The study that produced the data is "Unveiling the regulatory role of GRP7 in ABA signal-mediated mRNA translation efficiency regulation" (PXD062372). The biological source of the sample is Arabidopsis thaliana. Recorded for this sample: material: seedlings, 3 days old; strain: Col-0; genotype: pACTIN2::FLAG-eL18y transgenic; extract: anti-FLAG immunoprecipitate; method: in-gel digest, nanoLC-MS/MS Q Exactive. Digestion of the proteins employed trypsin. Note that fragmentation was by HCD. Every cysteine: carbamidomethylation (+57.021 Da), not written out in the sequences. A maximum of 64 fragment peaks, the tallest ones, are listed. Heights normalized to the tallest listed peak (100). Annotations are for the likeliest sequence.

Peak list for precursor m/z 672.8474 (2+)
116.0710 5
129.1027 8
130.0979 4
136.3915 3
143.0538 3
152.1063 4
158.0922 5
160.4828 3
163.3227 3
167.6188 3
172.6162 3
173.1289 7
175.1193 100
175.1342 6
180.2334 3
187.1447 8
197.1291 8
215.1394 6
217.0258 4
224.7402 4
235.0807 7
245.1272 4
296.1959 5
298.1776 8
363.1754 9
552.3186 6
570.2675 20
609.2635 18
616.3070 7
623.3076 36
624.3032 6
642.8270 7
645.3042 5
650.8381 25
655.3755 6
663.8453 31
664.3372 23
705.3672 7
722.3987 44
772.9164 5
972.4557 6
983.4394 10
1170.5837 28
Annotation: no ion series assigned
First choice: no reliable match